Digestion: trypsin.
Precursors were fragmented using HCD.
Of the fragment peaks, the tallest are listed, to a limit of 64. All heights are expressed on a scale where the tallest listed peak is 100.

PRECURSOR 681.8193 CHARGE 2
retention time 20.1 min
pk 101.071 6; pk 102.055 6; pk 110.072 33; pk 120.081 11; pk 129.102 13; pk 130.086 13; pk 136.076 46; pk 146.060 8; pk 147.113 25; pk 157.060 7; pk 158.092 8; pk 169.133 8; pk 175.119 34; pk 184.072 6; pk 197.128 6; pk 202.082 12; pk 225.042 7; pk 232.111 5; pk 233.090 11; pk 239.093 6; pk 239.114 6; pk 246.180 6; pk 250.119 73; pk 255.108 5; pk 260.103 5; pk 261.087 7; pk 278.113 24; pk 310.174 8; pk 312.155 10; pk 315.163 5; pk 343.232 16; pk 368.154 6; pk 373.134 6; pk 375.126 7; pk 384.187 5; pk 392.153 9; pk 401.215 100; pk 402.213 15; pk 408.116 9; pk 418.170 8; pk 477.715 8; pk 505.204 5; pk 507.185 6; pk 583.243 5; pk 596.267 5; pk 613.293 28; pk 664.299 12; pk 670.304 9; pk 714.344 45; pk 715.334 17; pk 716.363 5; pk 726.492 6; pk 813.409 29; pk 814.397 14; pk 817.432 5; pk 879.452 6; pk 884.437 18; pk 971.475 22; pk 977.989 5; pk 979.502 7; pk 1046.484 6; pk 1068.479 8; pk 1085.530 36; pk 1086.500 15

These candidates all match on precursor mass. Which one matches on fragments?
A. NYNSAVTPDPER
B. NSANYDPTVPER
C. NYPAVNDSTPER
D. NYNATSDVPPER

A. Number of matched b and y ions: 10 for A, 4 for B, 4 for C and 6 for D.

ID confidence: 99%
Assignments: 175.119 y1 | 401.215 y3 | 613.293 y5 | 714.344 y6 | 813.409 y7 | 884.437 y8 | 971.475 y9 | 1085.530 y10 | 278.113 b2 | 392.153 b3 | 158.092 y1-NH3 | 384.187 y3-NH3 | 596.267 y5-NH3 | 1068.479 y10-NH3 | 260.103 b2-H2O | 261.087 b2-NH3 | 375.126 b3-NH3 | 250.119 a2 | 184.072 internal-NS-H2O | 202.082 internal-NS | 102.055 imm E | 136.076 imm Y